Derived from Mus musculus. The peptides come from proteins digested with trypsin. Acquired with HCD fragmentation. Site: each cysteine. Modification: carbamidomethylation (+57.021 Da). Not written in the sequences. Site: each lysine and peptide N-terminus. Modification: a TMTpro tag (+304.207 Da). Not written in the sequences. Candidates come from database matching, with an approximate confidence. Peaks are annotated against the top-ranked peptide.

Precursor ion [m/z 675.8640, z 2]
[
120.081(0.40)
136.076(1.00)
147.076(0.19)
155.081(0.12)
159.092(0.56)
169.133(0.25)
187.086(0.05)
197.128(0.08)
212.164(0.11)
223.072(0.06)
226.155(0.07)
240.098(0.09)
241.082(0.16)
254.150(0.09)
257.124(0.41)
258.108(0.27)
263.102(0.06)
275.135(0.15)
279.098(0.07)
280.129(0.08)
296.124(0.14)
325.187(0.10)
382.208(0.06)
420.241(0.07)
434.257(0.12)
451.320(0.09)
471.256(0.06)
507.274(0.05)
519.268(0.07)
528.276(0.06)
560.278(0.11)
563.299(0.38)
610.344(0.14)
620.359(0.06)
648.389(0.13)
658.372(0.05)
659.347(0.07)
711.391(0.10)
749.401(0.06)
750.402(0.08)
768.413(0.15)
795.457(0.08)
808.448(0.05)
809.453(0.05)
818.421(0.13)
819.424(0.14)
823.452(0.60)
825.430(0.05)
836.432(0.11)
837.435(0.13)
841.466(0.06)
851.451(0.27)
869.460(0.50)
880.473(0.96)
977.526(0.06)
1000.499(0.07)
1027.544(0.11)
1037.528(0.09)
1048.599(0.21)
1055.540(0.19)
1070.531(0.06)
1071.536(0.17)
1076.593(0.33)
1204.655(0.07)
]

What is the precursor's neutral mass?
Applying (m/z − 1.00728) × 2 yields 1349.713 Da.

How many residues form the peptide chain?
Number of residues: 9.

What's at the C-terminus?
Glutamine, written Q.

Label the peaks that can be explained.
- y1 +Q, 147.076
- y2 +Q, 275.135
- y4 +PV, 471.256
- y5 +G, 528.276
- b1 +E, 434.257
- b2 +E, 563.299
- b4 +IF, 823.452
- b5 +G, 880.473
- b6 +P, 977.526
- b7 +V, 1076.593
- b8 +Q, 1204.655
- y2-H2O, 257.124
- y2-NH3, 258.108
- b3-H2O, 658.372
- a3, 648.389
- a4, 795.457
- a7, 1048.599
- internal GPV, 254.150
- internal PVQ, 325.187
- internal GPVQ, 382.208
- immonium F, 120.081

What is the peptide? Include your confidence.
EEIFGPVQQ, 99%